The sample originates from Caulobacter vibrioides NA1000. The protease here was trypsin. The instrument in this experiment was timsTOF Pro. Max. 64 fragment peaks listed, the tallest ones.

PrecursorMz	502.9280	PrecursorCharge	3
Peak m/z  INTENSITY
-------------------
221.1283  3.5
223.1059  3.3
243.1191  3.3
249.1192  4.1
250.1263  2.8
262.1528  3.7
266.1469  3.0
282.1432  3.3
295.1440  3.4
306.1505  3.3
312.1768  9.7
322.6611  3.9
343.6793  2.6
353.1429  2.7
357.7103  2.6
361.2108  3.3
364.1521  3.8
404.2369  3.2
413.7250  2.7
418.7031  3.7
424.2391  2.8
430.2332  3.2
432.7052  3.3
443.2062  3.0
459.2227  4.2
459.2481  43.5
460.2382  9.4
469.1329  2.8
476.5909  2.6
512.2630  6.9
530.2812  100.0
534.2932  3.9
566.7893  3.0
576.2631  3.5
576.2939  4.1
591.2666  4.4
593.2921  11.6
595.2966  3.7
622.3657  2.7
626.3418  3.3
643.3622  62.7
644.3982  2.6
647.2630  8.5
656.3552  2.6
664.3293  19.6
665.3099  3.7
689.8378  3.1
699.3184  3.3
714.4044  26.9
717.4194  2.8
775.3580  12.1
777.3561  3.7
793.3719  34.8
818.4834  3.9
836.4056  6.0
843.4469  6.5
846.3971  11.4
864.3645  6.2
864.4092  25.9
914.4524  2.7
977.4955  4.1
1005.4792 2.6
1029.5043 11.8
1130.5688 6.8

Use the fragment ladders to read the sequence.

With a charge of 3+, the precursor at m/z 502.9280 amounts to 1505.762 Da as a neutral molecule.

Reading the y ions from the C-terminus, with water plus a proton (19.018) as the start:
y2 312.1768: +293.1590 = possibly H + R
y3 459.2481: +147.0713 = F
y4 530.2812: +71.0331 = A
y5 643.3622: +113.0810 = L/I
y6 714.4044: +71.0422 = A
y7 843.4469: +129.0425 = E
y9 1029.5043: +186.0574 = possibly A + D, or E + G
y10 1130.5688: +101.0645 = T
Interval from the last y ion to the full peptide (MH+): 376.20 = a gap (residues unknown)

b ions, from the N-terminus, starting at a proton (1.007):
b ion 593.2921: +592.2848 = a gap (residues unknown)
b ion 664.3293: +71.0372 = A
b ion 793.3719: +129.0426 = E
b ion 864.4092: +71.0373 = A
b ion 977.4955: +113.0863 = L/I

From b 593.2921, y 1029.5043 and the neutral mass: 115.02 = D

The steps fix (376.20 Da)TDAEALAF(293.1590 Da), where a mass stands for residues that they leave open. Read L as L or I.

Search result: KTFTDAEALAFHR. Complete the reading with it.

KTF accounts for the 376.20 gap (calc. 376.211).
HR accounts for the 293.1590 gap (calc. 293.160).
Total: 1505.763 Da calculated, 1505.762 Da from the precursor.

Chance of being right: 99%
Ion assignments: 312.1768 is y2 | 357.7103 is y6²⁺ | 364.1521 is internal FTD | 432.7052 is b8²⁺ | 459.2481 is y3 | 530.2812 is y4 | 576.2631 is b5-NH3 | 593.2921 is b5 | 626.3418 is y5-NH3 | 643.3622 is y5 | 664.3293 is b6 | 689.8378 is y12²⁺ | 714.4044 is y6 | 775.3580 is b7-H2O | 793.3719 is b7 | 843.4469 is y7 | 846.3971 is b8-H2O | 864.4092 is b8 | 977.4955 is b9 | 1029.5043 is y9 | 1130.5688 is y10